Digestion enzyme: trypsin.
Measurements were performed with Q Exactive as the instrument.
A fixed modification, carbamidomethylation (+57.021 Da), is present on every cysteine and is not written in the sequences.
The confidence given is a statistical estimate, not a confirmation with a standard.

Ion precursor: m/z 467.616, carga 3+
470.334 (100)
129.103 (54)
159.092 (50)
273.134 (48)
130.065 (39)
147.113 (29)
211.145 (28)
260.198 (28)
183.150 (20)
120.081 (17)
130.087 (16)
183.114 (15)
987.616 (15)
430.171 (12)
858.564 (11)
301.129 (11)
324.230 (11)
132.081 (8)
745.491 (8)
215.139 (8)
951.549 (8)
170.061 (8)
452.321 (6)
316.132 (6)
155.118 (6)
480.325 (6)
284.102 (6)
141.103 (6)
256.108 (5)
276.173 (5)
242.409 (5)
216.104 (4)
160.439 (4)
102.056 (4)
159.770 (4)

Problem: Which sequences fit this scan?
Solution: INWEIFKPLLK
Certainty: 0.99
Close rivals: none

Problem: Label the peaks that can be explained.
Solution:
- F immonium, 120.081
- y1-H2O, 129.103
- y1-NH3, 130.087
- y1, 147.113
- W immonium, 159.092
- PL-CO internal, 183.150
- PL internal, 211.145
- y2, 260.198
- NW-CO internal, 273.134
- NW internal, 301.129
- PLL internal, 324.230
- NWE internal, 430.171
- y4-H2O, 452.321
- y4, 470.334
- y6, 745.491
- y7, 858.564
- y8, 987.616

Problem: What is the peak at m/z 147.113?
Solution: m/z 147.113 is assigned as y1, that is, the last residue (K), charge 1+.